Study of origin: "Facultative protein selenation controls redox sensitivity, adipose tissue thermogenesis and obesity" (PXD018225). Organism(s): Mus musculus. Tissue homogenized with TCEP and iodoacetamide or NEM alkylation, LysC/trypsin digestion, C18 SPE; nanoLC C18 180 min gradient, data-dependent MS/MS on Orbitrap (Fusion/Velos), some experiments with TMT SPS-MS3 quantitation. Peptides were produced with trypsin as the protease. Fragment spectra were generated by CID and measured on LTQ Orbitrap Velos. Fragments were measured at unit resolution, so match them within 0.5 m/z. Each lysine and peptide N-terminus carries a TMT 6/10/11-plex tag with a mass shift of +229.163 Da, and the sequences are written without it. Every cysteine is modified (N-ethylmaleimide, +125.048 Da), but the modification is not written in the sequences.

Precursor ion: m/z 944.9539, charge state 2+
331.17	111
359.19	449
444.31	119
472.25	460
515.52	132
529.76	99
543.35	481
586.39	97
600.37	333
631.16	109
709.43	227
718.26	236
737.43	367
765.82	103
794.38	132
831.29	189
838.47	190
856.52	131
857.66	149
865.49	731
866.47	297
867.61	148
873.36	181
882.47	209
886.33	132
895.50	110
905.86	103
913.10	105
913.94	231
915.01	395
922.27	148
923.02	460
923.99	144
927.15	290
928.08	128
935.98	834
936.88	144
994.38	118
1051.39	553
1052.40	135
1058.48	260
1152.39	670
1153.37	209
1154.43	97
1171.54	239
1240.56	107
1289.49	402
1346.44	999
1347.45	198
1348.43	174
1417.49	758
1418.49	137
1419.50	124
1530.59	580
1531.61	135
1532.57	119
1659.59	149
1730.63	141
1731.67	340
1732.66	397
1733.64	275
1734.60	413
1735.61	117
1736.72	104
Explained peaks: 1346.44 = y10 | 935.98 = parent-H2O(2+) | 1417.49 = y11 | 1152.39 = y8 | 1530.59 = y12 | 1051.39 = y7 | 543.35 = b3 | 472.25 = b2 | 359.19 = b1 | 1289.49 = y9 | 737.43 = b5 | 600.37 = b4 | 1058.48 = b8 | 1171.54 = b9 | 718.26 = y4 | 709.43 = y11(2+) or a5 | 1153.37 = y8 13C | 1347.45 = y10 13C | 838.47 = b6 | 831.29 = y5 | 1418.49 = y11 13C | 1531.61 = y12 13C | 1052.40 = y7 13C | 444.31 = a2 | 994.38 = y6 | 331.17 = a1 | 895.50 = b7 | 631.16 = y3 | 1240.56 = b10-H2O | 765.82 = y12(2+) | 529.76 = b8(2+) | 586.39 = b9(2+)
Peptide: ELAGHTGYLSCCR (prob. 99%)
Chemical formula: C78[13C]4H126N21[15N]O25S2; Calculated monoisotopic mass: 1887.8810 Da; Precursor error: +6.5 ppm; Share of listed intensity explained: 59%; Cleavages seen: 10 of 12; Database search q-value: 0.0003; Neutral mass: 1887.893 Da